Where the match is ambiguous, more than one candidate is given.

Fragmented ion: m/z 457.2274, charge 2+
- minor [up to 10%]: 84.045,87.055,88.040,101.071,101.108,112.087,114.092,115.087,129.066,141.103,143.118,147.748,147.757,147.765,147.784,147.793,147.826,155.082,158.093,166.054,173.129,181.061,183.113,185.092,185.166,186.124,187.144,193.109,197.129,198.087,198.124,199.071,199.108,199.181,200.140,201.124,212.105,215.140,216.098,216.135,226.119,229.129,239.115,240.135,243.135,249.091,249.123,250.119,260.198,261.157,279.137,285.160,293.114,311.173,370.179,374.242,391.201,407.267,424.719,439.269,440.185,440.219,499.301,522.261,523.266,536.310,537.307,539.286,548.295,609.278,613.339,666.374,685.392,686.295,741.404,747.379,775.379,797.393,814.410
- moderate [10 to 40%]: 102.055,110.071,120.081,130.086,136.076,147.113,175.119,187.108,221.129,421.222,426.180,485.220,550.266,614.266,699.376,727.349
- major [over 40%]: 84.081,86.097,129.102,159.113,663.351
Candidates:
1) SVIEYM[Oxidation]R (prob. 0.99)
Formula: C39H64N10O13S
Theoretical neutral mass: 912.4375 Da
Bond coverage: 4 of 6
Stretches of unproven order: S1-V2, Y5-M6
Ions assigned: y1 (175.119); y3 (485.220); y4 (614.266); y5 (727.349); b2 (187.108); y1-NH3 (158.093); y3-CH4SO (421.222); y4-CH4SO (550.266); y5-CH4SO (663.351); a2 (159.113); immonium E-H2O (84.045); immonium L/I (86.097); immonium E (102.055); immonium R-NH3 (112.087); immonium Y (136.076)

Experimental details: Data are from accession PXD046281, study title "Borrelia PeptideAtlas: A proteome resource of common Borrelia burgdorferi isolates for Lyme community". Species sampled: Borreliella burgdorferi. Conditions of this sample: run type: fraction series; strain: B31-5A4; extract: total proteome, high pH reversed-phase fractionation; fraction: fraction 3.